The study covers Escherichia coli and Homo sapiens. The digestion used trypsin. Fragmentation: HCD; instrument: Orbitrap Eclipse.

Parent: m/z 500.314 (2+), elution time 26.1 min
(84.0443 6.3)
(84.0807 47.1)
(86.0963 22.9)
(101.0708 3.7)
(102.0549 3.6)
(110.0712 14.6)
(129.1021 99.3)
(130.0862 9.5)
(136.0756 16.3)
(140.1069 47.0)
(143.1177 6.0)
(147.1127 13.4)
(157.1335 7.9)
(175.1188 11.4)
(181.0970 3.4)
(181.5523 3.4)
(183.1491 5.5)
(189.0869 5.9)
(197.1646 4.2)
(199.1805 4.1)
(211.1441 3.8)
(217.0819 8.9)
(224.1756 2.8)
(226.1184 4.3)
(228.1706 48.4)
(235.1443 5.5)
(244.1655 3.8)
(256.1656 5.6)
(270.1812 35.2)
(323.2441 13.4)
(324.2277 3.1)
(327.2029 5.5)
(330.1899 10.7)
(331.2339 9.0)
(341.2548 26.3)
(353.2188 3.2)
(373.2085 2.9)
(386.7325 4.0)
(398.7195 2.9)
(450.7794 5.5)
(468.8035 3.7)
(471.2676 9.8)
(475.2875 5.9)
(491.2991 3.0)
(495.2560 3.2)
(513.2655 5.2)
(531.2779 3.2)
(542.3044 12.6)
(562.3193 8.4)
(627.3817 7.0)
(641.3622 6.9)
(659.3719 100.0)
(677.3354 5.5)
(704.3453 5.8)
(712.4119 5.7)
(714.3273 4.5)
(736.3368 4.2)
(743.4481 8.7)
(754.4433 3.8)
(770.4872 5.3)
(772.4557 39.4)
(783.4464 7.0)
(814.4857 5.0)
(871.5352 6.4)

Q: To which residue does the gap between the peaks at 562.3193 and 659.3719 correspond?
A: The residue matching the gap of 97.0526 is proline (P), residue mass 97.0528.

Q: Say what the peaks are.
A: 147.11 y1 +K; 331.23 y2 +K(prop); 475.29 y4 +GS; 562.32 y5 +S; 659.37 y6 +P; 330.19 y6^2; 772.46 y7 +L; 386.73 y7^2; 450.78 y8^2 +K; 228.17 b2 +VK; 341.25 b3 +L; 129.10 y1-H2O; 130.09 y1-NH3; 641.36 y6-H2O; 754.44 y7-H2O; 211.14 b2-NH3; 323.24 b3-H2O; 324.23 b3-NH3; 513.27 int. PSGSK(prop); 84.08 imm(K-NH3); 86.10 imm(L/I)

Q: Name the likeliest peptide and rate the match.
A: VKLPSGSK(prop)K
Certainty: fairly high, 90%
Could also be: none in contention

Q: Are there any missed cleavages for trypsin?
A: 1 in total, after K2.

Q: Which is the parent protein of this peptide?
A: Large ribosomal subunit protein uL2 (RPL8, P62917, Homo sapiens), residues 148 to 156.

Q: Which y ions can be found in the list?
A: y1, y2, y4, y5, y6, y7 and y8.

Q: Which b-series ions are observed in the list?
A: b2 and b3.